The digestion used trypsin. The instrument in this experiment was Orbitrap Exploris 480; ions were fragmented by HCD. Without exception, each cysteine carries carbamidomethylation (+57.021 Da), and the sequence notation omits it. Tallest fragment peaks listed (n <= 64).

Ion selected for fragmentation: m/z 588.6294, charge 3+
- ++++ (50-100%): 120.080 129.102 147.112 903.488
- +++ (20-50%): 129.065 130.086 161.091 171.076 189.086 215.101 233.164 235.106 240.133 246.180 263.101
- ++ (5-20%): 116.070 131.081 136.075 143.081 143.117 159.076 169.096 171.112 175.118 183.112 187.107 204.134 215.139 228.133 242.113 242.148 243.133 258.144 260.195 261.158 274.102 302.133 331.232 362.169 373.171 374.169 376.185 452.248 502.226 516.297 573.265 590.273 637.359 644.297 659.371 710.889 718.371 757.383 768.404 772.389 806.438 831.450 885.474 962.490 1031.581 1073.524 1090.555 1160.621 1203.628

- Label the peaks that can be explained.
  147.112 = y1 +K, 246.180 = y2 +V, 590.273 = y5 +DND, 718.371 = y6 +K, 831.450 = y7 +I, 962.490 = y8 +M, 1090.555 = y9 +Q, 1203.628 = y10 +L, 189.086 = b2 +TS, 129.102 = y1-H2O, 130.086 = y1-NH3, 1073.524 = y9-NH3, 171.076 = b2-H2O, 242.113 = b3-H2O, 161.091 = a2, 274.102 = internal ASD, 302.133 = internal SDV, 373.171 = internal ASDV

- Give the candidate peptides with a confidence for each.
  TSASDVLQMIKDNDVK (probable)
Probably mixed in: GAVDFIEKPFEQAALK/3 at m/z 588.32, with 129.065 = b2, 228.133 = b3, 260.195 = y2, 331.232 = y3, 659.371 = y6, 806.438 = y7, 903.488 = y8, 1031.581 = y9, 1160.621 = y10